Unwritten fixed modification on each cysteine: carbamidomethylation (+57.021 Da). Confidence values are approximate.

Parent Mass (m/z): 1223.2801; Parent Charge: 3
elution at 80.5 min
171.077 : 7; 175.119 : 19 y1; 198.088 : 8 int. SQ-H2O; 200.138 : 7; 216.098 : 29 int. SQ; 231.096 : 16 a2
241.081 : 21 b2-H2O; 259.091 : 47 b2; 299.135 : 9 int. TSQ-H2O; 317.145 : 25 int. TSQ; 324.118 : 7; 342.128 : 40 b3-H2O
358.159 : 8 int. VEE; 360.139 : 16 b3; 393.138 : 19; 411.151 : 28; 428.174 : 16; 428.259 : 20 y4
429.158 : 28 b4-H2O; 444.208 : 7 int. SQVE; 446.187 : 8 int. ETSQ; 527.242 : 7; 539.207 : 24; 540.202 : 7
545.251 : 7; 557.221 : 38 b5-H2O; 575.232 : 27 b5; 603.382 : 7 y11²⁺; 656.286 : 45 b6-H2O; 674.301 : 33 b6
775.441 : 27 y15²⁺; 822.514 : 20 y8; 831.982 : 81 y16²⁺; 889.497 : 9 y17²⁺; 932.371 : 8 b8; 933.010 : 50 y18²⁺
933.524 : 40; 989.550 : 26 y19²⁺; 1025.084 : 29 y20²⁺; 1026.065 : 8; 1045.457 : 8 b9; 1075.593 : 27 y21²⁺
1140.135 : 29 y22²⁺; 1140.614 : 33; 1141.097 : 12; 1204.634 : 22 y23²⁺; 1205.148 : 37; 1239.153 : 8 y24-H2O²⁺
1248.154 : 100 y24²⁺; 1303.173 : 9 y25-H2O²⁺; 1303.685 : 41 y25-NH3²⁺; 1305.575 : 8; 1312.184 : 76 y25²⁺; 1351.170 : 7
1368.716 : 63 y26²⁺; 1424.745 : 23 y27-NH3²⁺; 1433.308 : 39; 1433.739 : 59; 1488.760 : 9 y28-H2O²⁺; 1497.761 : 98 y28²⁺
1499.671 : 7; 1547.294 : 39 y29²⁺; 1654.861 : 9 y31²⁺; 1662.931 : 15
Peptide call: EETSQVEELQSEETAISDLSAGENIRPLALPVGR (0.99)
Modified residues: none | Molecular formula: C154H255N43O60 | Theoretical neutral mass: 3666.8224 Da | Share of listed intensity explained: 76% | Bonds covered: 20 of 33 | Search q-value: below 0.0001 | From protein: Protein zwilch homolog (Zwilch, Q8R060) | Taxon: Mus musculus | Measured neutral mass: 3666.818 Da | Stretches of unproven order: S4-Q5, S20-E23, N24-R26, P27-L30, P31-G33

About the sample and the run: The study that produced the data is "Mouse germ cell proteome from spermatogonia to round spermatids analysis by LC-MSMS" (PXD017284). The biological material was derived from Mus musculus. Experimental condition: material: male germ cells; time: round spermatids; fraction: fraction 1. The enzyme used for digestion was trypsin. Acquisition: HCD on Q Exactive HF.